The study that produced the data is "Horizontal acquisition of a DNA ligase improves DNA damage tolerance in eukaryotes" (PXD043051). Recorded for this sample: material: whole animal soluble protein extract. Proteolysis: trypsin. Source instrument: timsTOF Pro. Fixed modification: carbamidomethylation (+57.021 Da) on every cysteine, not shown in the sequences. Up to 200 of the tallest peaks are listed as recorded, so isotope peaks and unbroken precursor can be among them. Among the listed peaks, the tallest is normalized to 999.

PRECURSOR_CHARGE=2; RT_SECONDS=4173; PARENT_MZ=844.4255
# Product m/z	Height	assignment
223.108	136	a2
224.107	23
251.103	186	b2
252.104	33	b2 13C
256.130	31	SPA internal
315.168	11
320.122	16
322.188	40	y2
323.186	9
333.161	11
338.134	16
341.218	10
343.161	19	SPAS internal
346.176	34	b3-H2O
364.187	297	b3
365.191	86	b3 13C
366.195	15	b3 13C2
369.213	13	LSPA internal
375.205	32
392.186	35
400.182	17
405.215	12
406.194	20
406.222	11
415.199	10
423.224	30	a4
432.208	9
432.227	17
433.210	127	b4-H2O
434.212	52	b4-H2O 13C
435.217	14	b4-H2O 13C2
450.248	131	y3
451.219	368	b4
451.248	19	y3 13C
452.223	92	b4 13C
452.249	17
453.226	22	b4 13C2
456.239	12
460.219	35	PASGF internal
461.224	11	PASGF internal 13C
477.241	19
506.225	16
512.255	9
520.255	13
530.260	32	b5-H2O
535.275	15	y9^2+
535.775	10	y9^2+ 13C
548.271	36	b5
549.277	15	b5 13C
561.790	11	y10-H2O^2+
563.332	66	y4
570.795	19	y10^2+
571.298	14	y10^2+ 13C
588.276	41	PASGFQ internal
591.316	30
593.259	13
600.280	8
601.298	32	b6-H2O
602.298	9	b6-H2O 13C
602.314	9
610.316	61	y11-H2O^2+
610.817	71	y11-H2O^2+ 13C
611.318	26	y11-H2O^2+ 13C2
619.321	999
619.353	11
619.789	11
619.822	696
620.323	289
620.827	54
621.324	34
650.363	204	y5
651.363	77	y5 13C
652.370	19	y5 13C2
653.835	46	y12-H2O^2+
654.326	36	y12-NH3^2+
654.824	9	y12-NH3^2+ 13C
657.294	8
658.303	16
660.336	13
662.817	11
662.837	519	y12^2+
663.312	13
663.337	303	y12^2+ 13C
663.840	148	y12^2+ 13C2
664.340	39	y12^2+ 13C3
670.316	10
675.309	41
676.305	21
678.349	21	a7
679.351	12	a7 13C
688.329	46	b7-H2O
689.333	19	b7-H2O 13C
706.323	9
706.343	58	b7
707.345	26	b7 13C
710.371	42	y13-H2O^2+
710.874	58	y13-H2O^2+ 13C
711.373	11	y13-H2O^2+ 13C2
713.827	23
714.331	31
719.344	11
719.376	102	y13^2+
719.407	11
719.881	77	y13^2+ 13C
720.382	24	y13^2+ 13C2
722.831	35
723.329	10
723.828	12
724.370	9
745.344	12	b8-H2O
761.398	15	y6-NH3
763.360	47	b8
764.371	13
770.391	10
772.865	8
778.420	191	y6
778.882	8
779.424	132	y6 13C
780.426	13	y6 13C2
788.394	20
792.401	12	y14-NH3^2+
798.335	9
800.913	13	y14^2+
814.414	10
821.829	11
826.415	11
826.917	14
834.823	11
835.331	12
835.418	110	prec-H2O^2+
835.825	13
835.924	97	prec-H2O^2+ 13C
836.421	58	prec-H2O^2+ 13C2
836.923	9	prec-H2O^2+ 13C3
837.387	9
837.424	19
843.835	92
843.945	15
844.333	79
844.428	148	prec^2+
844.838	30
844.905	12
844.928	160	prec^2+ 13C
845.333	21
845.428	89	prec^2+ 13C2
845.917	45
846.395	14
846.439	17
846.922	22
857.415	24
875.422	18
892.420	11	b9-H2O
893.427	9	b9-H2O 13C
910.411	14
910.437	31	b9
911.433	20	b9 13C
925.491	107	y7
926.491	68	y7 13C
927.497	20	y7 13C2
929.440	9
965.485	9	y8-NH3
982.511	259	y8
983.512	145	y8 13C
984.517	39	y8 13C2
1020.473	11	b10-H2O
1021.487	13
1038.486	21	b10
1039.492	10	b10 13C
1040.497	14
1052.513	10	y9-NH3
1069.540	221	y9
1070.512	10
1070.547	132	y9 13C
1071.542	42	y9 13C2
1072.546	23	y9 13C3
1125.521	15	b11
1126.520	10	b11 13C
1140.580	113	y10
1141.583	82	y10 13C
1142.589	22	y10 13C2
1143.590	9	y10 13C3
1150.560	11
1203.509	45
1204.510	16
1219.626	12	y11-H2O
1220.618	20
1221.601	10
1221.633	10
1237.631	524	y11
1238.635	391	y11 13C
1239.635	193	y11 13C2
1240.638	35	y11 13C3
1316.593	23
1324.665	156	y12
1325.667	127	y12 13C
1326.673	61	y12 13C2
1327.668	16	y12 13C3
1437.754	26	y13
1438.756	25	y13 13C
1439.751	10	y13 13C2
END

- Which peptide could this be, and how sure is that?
  SYLSPASGFQSLQFR
Confidence: 0.99